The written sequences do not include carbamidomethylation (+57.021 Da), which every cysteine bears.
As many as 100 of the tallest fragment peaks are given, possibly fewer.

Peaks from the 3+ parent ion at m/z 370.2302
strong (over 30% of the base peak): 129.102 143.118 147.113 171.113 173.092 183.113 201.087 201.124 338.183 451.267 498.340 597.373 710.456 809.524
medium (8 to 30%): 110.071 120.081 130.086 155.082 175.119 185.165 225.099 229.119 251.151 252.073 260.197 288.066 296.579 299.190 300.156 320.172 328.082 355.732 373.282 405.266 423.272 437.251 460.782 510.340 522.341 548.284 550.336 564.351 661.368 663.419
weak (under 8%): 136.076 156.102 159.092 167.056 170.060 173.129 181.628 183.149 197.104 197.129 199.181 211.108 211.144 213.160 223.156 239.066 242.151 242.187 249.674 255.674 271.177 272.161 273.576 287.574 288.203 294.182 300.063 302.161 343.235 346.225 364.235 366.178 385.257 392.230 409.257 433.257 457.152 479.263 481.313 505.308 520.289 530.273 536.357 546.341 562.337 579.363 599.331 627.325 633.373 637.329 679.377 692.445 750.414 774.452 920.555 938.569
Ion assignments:
  110.071 imm(H)
  129.102 y1-H2O
  130.086 y1-NH3
  143.118 a2
  147.113 y1
  171.113 b2
  242.187 y2-H2O
  255.674 y4²⁺
  260.197 y2
  272.161 a3
  299.190 y5²⁺
  300.156 b3
  320.172 int(LSH-H2O)
  338.183 int(LSH)
  355.732 y6²⁺
  364.235 int(HLL)
  373.282 y3
  405.266 y7²⁺
  437.251 int(VLSH)
  451.267 int(LSHL)
  460.782 y8-H2O²⁺
  505.308 y9²⁺
  510.340 y4
  579.363 y5-H2O
  597.373 y5
  692.445 y6-H2O
  710.456 y6
  809.524 y7
  920.555 y8-H2O
  938.569 y8
Ranking:
1) VAEVLSHLLK, high, 99%
Chemical formula: C51H89N13O14
Precursor mass error: +3.2 ppm
Matched intensity: 50%
Bond coverage: 9 of 9
From protein: FAST kinase domain-containing protein 2 (Fastkd2, G3HDK4)
Residues: 560-569
Taxon: Cricetulus griseus
Stretches of unproven order: none

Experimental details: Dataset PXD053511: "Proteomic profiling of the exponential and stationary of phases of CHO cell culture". The material is from Cricetulus griseus. Sample details: strain: CHO-K1GS (non-antibody producing); material: cell pellet; medium: CD FortiCHO with 4 mM L-glutamine; treatment: cycloheximide before harvest; dose: 100 µg/ml for 5 min; time: 96 h (exponential phase). Peptides were generated by digestion with trypsin. Tandem mass spectra were obtained on Orbitrap Eclipse by means of HCD fragmentation.